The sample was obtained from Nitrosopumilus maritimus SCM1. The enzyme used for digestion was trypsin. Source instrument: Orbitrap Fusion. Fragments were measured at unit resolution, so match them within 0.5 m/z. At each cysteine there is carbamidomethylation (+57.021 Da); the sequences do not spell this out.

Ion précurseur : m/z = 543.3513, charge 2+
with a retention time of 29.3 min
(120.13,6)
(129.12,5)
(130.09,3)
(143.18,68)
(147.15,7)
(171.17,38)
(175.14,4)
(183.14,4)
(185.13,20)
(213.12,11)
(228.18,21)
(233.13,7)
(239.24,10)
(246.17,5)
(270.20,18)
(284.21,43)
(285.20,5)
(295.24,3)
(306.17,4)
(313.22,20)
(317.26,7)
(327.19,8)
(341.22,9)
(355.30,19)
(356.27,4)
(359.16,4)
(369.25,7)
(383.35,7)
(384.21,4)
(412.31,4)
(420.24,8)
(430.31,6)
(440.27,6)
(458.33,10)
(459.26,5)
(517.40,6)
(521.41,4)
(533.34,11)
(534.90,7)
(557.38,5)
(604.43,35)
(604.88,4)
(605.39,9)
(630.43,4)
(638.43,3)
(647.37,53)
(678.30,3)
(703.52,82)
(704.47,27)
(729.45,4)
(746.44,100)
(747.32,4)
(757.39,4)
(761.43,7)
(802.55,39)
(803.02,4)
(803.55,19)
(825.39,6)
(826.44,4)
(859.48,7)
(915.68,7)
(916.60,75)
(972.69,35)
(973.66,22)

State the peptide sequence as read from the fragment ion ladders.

The precursor ion (m/z 543.3513, charge 2+) has a neutral mass of 1084.688 Da.

The y ions, taken from the C-terminus, build up from water plus a proton (19.018):
y1 147.15: +128.13 = K/Q
y2 246.17: +99.02 = V
y3 317.26: +71.09 = A
y4 430.31: +113.05 = L/I
y5 517.40: +87.09 = S
y6 604.43: +87.03 = S
y7 703.52: +99.09 = V
y8 802.55: +99.03 = V
y9 915.68: +113.13 = L/I
y10 972.69: +57.01 = G
Final y -> MH+: 113.01 = L/I

b series, read from the N-terminus, beginning at a proton (1.007):
b2 171.17: +170.16 = possibly A + V, or G + L/I (order not shown)
b3 284.21: +113.04 = L/I
b4 383.35: +99.14 = V

This spectrum was matched to IGLVVSSIAVK, which has a computed mass of 1084.686 Da. Note that the steps do not separate L from I or K from Q.

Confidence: 0.99
Ions assigned: 129.12 y1-H2O; 143.18 a2; 147.15 y1; 171.17 b2; 228.18 y2-H2O; 246.17 y2; 284.21 b3; 317.26 y3; 355.30 a4; 383.35 b4; 412.31 y4-H2O; 430.31 y4; 458.33 y9(2+); 517.40 y5; 604.43 y6; 638.43 b7-H2O; 703.52 y7; 704.47 y7 M+1; 802.55 y8; 915.68 y9; 972.69 y10; 973.66 y10 M+1